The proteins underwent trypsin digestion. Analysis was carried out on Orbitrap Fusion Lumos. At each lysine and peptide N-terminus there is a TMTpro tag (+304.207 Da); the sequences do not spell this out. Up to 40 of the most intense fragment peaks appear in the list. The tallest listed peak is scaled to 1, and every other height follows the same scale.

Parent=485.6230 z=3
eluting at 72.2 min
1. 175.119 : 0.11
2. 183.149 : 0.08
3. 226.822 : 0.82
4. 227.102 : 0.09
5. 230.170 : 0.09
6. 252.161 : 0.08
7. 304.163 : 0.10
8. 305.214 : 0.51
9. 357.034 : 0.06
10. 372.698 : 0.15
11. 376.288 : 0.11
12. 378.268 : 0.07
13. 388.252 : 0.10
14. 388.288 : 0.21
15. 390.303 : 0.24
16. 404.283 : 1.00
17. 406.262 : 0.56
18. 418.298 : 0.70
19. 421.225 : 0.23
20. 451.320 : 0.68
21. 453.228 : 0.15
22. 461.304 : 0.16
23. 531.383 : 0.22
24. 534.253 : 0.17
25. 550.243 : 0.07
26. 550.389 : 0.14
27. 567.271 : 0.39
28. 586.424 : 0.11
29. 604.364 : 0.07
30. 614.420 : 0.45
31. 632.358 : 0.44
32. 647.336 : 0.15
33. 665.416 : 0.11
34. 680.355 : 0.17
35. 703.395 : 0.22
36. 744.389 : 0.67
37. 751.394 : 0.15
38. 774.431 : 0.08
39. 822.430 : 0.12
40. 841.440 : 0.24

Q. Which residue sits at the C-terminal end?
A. Arginine [R].

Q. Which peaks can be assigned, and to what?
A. 175.119 is y1 +R; 304.163 is y2 +E; 534.253 is y4 +TE; 647.336 is y5 +L; 744.389 is y6 +P; 372.698 is y6^2+; 841.440 is y7 +P; 421.225 is y7^2+; 404.283 is b1 +V; 614.420 is b3 +PL; 376.288 is a1; 586.424 is a3; 305.214 is tag ion

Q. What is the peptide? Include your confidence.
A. VPLPPLTEER
Assignment confidence: 99%
Could also be: none in contention

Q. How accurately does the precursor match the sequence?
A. With a calculated m/z of 485.6228, the error comes to +0.4 ppm.

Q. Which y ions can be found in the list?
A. y1, y2, y4, y5, y6 and y7.

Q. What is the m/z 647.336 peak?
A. m/z 647.336 is y5: the last 5 residues (LTEER), charge 1+.

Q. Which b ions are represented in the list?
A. b1 and b3.